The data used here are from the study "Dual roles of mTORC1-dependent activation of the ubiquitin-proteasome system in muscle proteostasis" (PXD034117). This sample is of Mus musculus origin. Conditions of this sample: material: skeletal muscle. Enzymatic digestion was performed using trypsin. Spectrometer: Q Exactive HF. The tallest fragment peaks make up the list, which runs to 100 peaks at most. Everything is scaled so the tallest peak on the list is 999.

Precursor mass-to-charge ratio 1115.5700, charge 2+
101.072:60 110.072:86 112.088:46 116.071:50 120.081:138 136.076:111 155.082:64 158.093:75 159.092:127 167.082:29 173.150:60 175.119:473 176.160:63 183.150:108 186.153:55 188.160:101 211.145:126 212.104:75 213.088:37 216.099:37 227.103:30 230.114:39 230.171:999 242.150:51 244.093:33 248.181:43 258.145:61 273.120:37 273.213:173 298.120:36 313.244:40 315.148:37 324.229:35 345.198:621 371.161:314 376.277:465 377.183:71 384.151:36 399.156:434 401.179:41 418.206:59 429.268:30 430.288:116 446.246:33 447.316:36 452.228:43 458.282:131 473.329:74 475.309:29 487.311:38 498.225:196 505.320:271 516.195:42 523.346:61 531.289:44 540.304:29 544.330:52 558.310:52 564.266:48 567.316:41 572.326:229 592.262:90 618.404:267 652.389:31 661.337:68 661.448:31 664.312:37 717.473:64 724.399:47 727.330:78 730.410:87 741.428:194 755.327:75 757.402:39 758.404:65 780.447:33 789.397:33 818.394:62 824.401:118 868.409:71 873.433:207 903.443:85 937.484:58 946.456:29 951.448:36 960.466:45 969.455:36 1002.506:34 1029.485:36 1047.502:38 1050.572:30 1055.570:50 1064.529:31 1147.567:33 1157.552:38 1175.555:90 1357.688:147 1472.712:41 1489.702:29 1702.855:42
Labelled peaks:
- y1 +R, 175.119
- y3 +QD, 418.206
- y4 +I, 531.289
- y6 +PL, 741.428
- y8 +WQ, 1055.570
- y11 +SSQ, 1357.688
- y12 +D, 1472.712
- b1 +[TMT6plex]-D, 345.198
- b2 +I, 458.282
- b3 +N, 572.326
- b4 +W, 758.404
- b5 +D, 873.433
- b6 +S, 960.466
- b7 +S, 1047.502
- b8 +Q, 1175.555
- b10 +WQ, 1489.702
- y1-NH3, 158.093
- y2-NH3, 273.120
- y3-NH3, 401.179
- y6-NH3, 724.399
- b7-H2O, 1029.485
- b8-H2O, 1157.552
- a2, 430.288
- a3, 544.330
- a4, 730.410
- a8, 1147.567
- int PLI, 324.229
- int PLIQD, 567.316
- imm. Q, 101.072
- imm. R-NH3, 112.088
- imm. W, 159.092
- tag ion, 230.171
Possible sequences:
- [TMT6plex]-DINWDSSQWQPLIQDR | 90%
Modifications: a TMT 6/10/11-plex tag on the N-terminus
Molecular formula: C96[13C]4H149N26[15N]O31
Calculated mass: 2229.1017 Da
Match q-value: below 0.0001
Species: Mus musculus
Precursor neutral mass: 2229.125 Da
Order not fixed by the main ion series: W9-Q10, P11-L12, Q14-D15